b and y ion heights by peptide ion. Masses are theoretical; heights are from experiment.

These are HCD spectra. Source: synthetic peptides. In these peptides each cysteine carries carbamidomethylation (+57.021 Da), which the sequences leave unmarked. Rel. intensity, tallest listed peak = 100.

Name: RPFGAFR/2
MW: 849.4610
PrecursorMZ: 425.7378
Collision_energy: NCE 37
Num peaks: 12
175.1190 65 y1
254.1611 5 b2
322.1874 4 y2
347.6872 11 y6²⁺
393.2245 3 y3
401.2296 3 b3
450.2459 34 y4
458.2510 15 b4
529.2881 40 b5
597.3143 52 y5
676.3566 19 b6
694.3671 100 y6

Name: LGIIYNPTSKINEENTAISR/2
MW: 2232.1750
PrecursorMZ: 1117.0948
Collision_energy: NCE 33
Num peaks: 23
171.1128 5 b2
175.1190 12 y1
262.1510 19 y2
284.1969 100 b3
375.2350 4 y3
397.2809 18 b4
446.2722 7 y4
547.3198 6 y5
560.3442 14 b5
661.3628 21 y6
674.3872 14 b6
780.4048 51 y14²⁺
790.4053 24 y7
837.4263 25 y15²⁺
918.9579 17 y16²⁺
919.4479 33 y8
975.5000 8 y17²⁺
1033.4908 49 y9
1146.5750 46 y10
1274.6699 22 y11
1361.7019 7 y12
1559.8024 64 y14
1673.8453 17 y15

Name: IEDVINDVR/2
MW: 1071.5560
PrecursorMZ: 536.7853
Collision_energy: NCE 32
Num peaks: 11
175.1190 11 y1
243.1339 28 b2
274.1874 59 y2
358.1609 30 b3
389.2143 6 y3
457.2293 4 b4
503.2572 19 y4
616.3413 42 y5
715.4097 27 y6
830.4366 100 y7
959.4792 44 y8

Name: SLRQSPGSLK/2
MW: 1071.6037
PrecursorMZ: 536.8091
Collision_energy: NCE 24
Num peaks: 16
147.1128 63 y1
201.1234 4 b2
260.1969 29 y2
347.2289 8 y3
357.2245 8 b3
407.2143 20 b8²⁺
436.7511 7 y8²⁺
463.7563 20 b9²⁺
485.2831 9 b4
501.3031 29 y5
572.3151 33 b5
588.3351 9 y6
716.3937 9 y7
726.3893 16 b7
813.4213 58 b8
926.5054 100 b9

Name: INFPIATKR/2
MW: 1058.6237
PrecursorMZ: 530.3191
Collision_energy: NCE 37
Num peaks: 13
175.1190 19 y1
228.1343 62 b2
294.6950 1 y5²⁺
303.2139 2 y2
343.2214 30 y6²⁺
375.2027 4 b3
404.2616 5 y3
416.7556 7 y7²⁺
475.2987 21 y4
588.3828 21 y5
685.4355 100 y6
832.5040 26 y7
946.5469 13 y8

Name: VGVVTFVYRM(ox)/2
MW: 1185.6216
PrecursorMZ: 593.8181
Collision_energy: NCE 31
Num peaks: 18
157.0972 18 b2
166.0532 3 y1
256.1656 87 b3
322.1544 6 y2
355.2340 9 b4
366.1809 3 y5²⁺
416.7047 1 y6²⁺
456.2816 3 b5
466.2390 1 y7²⁺
485.2177 23 y3
584.2861 32 y4
603.3501 3 b6
731.3545 52 y5
832.4022 100 y6
931.4706 50 y7
1021.5829 2 b9
1030.5391 4 y8
1087.5604 12 y9

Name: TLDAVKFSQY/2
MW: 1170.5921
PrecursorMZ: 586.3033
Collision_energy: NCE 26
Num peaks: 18
182.0812 25 y1
215.1390 68 b2
310.1397 4 y2
330.1660 28 b3
397.1718 2 y3
401.2031 16 b4
495.7664 2 b9²⁺
500.2715 8 b5
535.7795 2 y9²⁺
544.2402 3 y4
672.3351 27 y5
771.4036 19 y6
775.4349 4 b7
842.4407 18 y7
862.4669 6 b8
957.4677 100 y8
990.5255 11 b9
1070.5516 1 y9

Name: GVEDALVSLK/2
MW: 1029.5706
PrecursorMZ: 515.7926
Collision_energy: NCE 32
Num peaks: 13
147.1128 14 y1
157.0972 65 b2
260.1969 9 y2
286.1397 5 b3
347.2289 67 y3
401.1667 2 b4
446.2973 43 y4
472.2038 3 b5
559.3813 24 y5
585.2878 2 b6
630.4185 29 y6
745.4454 51 y7
874.4880 100 y8

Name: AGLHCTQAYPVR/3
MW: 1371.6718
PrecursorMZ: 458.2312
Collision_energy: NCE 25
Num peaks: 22
129.0659 2 b2
175.1190 9 y1
186.1237 10 y3²⁺
242.1499 1 b3
267.6554 9 y4²⁺
274.1874 3 y2
320.6472 2 b6²⁺
371.2401 100 y3
379.2088 4 b4
384.6765 16 b7²⁺
420.1951 14 b8²⁺
534.3035 35 y4
539.2395 2 b5
566.2719 2 y9²⁺
605.3406 39 y5
622.8138 1 y10²⁺
640.2872 5 b6
651.3246 4 y11²⁺
733.3992 2 y6
768.3458 9 b7
839.3829 33 b8
1002.4462 2 b9

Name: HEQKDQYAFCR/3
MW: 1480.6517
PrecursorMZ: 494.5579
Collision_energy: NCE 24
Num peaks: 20
175.1190 13 y1
241.6126 4 y3²⁺
267.1088 20 b2
319.6483 23 b5²⁺
335.1496 17 y2
383.6776 13 b6²⁺
395.1674 4 b3
465.2092 17 b7²⁺
482.2180 62 y3
500.7278 7 b8²⁺
523.2623 11 b4
544.2531 7 y8²⁺
553.2551 100 y4
608.2824 31 y9²⁺
638.2892 5 b5
672.8037 44 y10²⁺
716.3185 62 y5
766.3478 5 b6
844.3770 18 y6
959.4040 11 y7

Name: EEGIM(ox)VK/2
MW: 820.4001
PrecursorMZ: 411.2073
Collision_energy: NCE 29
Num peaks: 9
147.1128 25 y1
246.1812 25 y2
253.6540 3 y4²⁺
259.0925 3 b2
282.1647 3 y5²⁺
393.2166 91 y3
506.3007 9 y4
563.3221 100 y5
692.3647 6 y6